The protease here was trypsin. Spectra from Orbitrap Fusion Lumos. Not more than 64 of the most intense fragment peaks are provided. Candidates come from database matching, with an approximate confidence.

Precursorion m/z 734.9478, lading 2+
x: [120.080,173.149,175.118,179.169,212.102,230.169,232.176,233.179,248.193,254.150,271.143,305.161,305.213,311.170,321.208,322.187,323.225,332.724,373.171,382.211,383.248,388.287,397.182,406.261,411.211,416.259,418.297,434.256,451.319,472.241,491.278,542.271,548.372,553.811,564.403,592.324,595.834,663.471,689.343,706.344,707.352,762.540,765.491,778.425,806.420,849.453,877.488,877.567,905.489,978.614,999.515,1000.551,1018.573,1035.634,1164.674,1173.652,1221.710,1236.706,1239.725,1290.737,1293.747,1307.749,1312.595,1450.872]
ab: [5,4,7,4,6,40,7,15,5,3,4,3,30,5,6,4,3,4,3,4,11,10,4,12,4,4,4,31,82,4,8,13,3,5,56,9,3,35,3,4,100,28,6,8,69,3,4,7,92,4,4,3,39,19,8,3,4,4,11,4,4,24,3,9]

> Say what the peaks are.
451.319: y1, 564.403: y2, 663.471: y3, 762.540: y4, 877.567: y5, 978.614: y6, 1035.634: y7, 434.256: b1, 491.278: b2, 592.324: b3, 707.352: b4, 806.420: b5, 905.489: b6, 1018.573: b7, 689.343: b4-18, 406.261: a1, 778.425: a5, 877.488: a6, 373.171: int GTDV, 305.213: whole tag

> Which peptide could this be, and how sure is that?
(tmtpro)-EGTDVVIK(tmtpro), probability 99%